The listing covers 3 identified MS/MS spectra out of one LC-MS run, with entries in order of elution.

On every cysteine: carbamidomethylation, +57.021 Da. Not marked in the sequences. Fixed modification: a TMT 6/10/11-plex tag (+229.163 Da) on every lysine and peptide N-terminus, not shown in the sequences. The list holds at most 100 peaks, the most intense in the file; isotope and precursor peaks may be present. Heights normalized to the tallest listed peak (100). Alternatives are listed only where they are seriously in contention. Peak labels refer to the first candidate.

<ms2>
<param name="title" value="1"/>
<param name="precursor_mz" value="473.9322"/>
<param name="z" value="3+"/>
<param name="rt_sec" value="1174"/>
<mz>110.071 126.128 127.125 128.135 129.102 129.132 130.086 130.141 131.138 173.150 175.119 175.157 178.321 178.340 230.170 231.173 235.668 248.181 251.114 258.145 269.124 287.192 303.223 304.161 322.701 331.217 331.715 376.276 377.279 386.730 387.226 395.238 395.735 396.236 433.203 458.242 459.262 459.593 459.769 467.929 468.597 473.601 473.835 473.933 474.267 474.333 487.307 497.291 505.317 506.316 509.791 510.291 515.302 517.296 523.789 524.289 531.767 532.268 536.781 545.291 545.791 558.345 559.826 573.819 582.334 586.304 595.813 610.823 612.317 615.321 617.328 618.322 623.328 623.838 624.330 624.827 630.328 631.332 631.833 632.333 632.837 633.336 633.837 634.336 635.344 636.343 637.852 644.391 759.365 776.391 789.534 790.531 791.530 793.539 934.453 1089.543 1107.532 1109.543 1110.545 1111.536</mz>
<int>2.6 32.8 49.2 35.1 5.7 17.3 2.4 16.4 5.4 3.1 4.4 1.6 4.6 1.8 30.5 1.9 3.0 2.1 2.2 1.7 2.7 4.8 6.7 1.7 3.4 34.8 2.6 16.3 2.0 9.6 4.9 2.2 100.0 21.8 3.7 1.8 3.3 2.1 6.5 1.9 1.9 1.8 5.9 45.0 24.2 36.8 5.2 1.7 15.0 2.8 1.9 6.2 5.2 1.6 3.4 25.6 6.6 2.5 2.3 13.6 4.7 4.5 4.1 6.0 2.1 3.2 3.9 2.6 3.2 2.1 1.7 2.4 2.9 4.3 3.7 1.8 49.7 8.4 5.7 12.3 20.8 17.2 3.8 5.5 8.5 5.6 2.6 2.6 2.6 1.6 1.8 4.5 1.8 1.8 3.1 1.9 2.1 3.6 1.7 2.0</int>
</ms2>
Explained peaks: 376.276 is y1+ +K, 505.317 is y2+ +E, 395.735 is y4++ +ER, 545.291 is y7++ +PSD, 331.217 is b1+ +T, 515.302 is b3+ +PS, 630.328 is b4+ +D, 759.365 is b5+ +E, 458.242 is b6++ +R, 644.391 is y3-NH3+, 322.701 is y3-NH3++, 386.730 is y4-H2O++, 387.226 is y4-NH3++, 536.781 is y7-NH3++, 497.291 is b3-H2O+, 612.317 is b4-H2O+, 303.223 is a1+, 487.307 is a3+, 467.929 is parent-H2O+++, 473.933 is parent+++, 230.170 is cleaved tag, 126.128 is tag reporter, 127.125 is tag reporter, 128.135 is tag reporter, 129.132 is tag reporter, 130.141 is tag reporter, 131.138 is tag reporter, 231.173 is cleaved tag isotope, 377.279 is y1+ isotope, 396.236 is y4++ isotope, 474.267 is parent+++ isotope, 506.316 is y2+ isotope, 545.791 is y7++ isotope, 631.332 is b4+ isotope
Likeliest peptide: TPSDEREK
Chance of being right: 0.99
Protein: Phosphatase and actin regulator 4 (PHACTR4, Q8IZ21)
Organism: Homo sapiens

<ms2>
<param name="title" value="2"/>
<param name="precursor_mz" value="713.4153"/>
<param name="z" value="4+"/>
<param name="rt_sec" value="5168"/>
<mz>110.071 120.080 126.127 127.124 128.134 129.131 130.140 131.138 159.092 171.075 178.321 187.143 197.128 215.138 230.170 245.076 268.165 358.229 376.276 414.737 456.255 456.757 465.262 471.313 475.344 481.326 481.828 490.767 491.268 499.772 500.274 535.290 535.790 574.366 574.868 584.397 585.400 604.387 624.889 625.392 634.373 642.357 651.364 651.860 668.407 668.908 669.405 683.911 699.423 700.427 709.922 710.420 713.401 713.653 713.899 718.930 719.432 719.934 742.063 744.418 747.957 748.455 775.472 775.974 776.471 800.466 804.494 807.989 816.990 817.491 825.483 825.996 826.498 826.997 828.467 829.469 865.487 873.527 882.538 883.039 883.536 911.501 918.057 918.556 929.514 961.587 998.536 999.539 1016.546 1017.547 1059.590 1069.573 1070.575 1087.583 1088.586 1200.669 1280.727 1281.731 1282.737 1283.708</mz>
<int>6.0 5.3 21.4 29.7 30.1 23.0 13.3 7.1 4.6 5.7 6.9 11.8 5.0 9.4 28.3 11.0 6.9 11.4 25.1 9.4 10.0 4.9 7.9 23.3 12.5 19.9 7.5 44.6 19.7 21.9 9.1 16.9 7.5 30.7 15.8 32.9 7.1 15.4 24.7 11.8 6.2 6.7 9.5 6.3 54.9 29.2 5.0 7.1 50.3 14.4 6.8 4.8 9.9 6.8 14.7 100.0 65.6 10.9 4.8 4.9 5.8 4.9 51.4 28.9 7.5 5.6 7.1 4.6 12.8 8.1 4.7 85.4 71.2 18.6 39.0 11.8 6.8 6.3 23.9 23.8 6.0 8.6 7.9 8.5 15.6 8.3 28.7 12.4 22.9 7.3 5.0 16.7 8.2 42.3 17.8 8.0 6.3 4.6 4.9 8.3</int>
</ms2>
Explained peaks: 376.276 is y1+ +K, 475.344 is y2+ +V, 604.387 is y3+ +E, 481.326 is y4++ +K, 574.366 is y5++ +W, 624.889 is y6++ +T, 668.407 is y7++ +S, 718.930 is y8++ +T, 775.472 is y9++ +L, 825.996 is y10++ +T, 882.538 is y11++ +I, 918.057 is y12++ +A, 358.229 is b1+ +Q, 471.313 is b2+ +L, 584.397 is b3+ +L, 699.423 is b4+ +D, 828.467 is b5+ +E, 929.514 is b6+ +T, 1016.546 is b7+ +S, 1087.583 is b8+ +A, 1200.669 is b9+ +I, 709.922 is y8-H2O++, 816.990 is y10-H2O++, 873.527 is y11-H2O++, 911.501 is b6-H2O+, 998.536 is b7-H2O+, 1069.573 is b8-H2O+, 1283.708 is b10-H2O+, 800.466 is a5+, 1059.590 is a8+, 187.143 is internal IT-CO, 197.128 is internal IT-H2O, 215.138 is internal IT, 245.076 is internal DE, 159.092 is immonium W, 230.170 is cleaved tag, 126.127 is tag reporter, 127.124 is tag reporter, 128.134 is tag reporter, 129.131 is tag reporter, 130.140 is tag reporter, 131.138 is tag reporter, 481.828 is y4++ isotope, 574.868 is y5++ isotope, 585.400 is b3+ isotope, 625.392 is y6++ isotope, 668.908 is y7++ isotope, 669.405 is y7++ 2nd isotope, 700.427 is b4+ isotope, 710.420 is y8-H2O++ isotope, 719.432 is y8++ isotope, 719.934 is y8++ 2nd isotope, 775.974 is y9++ isotope, 776.471 is y9++ 2nd isotope, 817.491 is y10-H2O++ isotope, 826.498 is y10++ isotope, 826.997 is y10++ 2nd isotope, 829.469 is b5+ isotope, 883.039 is y11++ isotope, 883.536 is y11++ 2nd isotope, 918.556 is y12++ isotope, 999.539 is b7-H2O+ isotope, 1017.547 is b7+ isotope, 1070.575 is b8-H2O+ isotope, 1088.586 is b8+ isotope
Likeliest peptide: QLLDETSAITLTSTWKEVK
Chance of being right: 0.99
Protein: Transcription elongation regulator 1 (TCERG1, O14776)
Organism: Homo sapiens

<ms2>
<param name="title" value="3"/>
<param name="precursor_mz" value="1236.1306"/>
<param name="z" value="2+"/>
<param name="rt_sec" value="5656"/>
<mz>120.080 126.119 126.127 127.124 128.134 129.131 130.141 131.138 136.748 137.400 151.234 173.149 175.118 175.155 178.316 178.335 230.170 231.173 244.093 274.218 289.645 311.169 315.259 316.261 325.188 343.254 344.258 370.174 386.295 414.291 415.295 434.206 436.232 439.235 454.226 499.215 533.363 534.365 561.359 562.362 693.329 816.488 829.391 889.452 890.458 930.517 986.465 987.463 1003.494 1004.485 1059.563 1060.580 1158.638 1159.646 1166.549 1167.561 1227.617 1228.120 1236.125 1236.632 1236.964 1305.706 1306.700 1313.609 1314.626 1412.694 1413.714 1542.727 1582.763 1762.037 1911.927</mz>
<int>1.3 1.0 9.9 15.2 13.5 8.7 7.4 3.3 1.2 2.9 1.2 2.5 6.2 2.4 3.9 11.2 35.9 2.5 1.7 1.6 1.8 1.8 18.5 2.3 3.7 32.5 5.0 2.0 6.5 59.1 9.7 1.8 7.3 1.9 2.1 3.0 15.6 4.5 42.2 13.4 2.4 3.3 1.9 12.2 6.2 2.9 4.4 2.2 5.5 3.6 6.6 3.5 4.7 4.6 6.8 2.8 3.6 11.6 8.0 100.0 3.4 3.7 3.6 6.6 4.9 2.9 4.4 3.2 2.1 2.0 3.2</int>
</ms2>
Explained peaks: 175.118 is y1+ +R, 436.232 is y3+ +FN, 693.329 is y5+ +QE, 889.452 is y7+ +PV, 1003.494 is y8+ +N, 1166.549 is y9+ +Y, 1313.609 is y10+ +F, 1412.694 is y11+ +V, 343.254 is b1+ +I, 414.291 is b2+ +A, 561.359 is b3+ +F, 816.488 is b6+ +PSA, 930.517 is b7+ +N, 1059.563 is b8+ +E, 1158.638 is b9+ +V, 1305.706 is b10+ +F, 986.465 is y8-NH3+, 315.259 is a1+, 386.295 is a2+, 533.363 is a3+, 1227.617 is parent-NH3++, 1236.125 is parent++, 244.093 is internal NE, 311.169 is internal NPV, 325.188 is internal PVQ, 370.174 is internal PSAN, 454.226 is internal PVQE, 499.215 is internal PSANE, 120.080 is immonium F, 230.170 is cleaved tag, 126.119 is tag reporter, 126.127 is tag reporter, 127.124 is tag reporter, 128.134 is tag reporter, 129.131 is tag reporter, 130.141 is tag reporter, 131.138 is tag reporter, 231.173 is cleaved tag isotope, 316.261 is a1+ isotope, 344.258 is b1+ isotope, 415.295 is b2+ isotope, 534.365 is a3+ isotope, 562.362 is b3+ isotope, 890.458 is y7+ isotope, 987.463 is y8-NH3+ isotope, 1159.646 is b9+ isotope, 1167.561 is y9+ isotope, 1306.700 is b10+ isotope
Likeliest peptide: IAFPSANEVFYNPVQEFNR
Chance of being right: 0.99
Protein: tRNA (guanine(26)-N(2))-dimethyltransferase (TRMT1, Q9NXH9)
Organism: Homo sapiens

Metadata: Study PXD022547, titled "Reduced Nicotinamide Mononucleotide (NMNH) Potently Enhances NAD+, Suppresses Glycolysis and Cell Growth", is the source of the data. This one is from Homo sapiens. Sample conditions: material: cultured cells. Digestion protease: trypsin. Peptides were fragmented with HCD and the spectra were recorded on Orbitrap Fusion Lumos.